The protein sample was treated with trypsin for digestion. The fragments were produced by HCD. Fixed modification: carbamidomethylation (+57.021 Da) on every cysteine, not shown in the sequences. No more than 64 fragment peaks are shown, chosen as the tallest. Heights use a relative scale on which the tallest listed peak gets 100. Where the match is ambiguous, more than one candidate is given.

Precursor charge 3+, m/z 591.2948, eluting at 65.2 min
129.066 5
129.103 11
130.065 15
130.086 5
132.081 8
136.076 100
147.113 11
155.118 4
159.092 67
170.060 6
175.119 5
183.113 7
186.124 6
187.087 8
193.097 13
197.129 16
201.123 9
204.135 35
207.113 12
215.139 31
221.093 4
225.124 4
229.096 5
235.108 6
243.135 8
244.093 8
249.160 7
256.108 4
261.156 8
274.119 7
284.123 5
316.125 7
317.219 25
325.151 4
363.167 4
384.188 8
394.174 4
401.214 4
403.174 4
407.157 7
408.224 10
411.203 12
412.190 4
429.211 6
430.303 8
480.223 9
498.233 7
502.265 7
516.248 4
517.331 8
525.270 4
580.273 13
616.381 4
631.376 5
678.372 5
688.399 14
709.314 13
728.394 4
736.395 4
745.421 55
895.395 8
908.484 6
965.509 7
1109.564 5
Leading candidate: EIWSFGSGYGGNSLLGK 50% or EIWSFGSGYGGNSILGK 50%
Identified fragments, taking the likeliest candidate:
m/z 136.076: imm Y
m/z 159.092: imm W
m/z 745.421: y(8)
m/z 204.135: y(2)
m/z 215.139: a(2)
m/z 317.219: y(3)
m/z 688.399: y(7)
m/z 193.097: internal GY-CO
m/z 207.113: internal SF-CO
m/z 411.203: b(3)-H2O
m/z 129.103: y(1)-H2O
m/z 147.113: y(1)
m/z 201.123: internal SL
m/z 517.331: y(5)
m/z 430.303: y(4)
m/z 243.135: b(2)
m/z 965.509: y(10)
m/z 183.113: internal SL-H2O
m/z 316.125: internal GGNS
m/z 274.119: internal WS
m/z 498.233: b(4)-H2O
m/z 186.124: y(2)-H2O
m/z 908.484: y(9)
m/z 429.211: b(3)
m/z 235.108: internal SF
m/z 130.086: y(1)-NH3
m/z 631.376: y(6)
m/z 229.096: internal GGN
m/z 1109.564: y(12)
m/z 256.108: internal WS-H2O
m/z 728.394: y(8)-NH3
m/z 225.124: b(2)-H2O
m/z 516.248: b(4)
m/z 401.214: a(3)
m/z 221.093: internal GY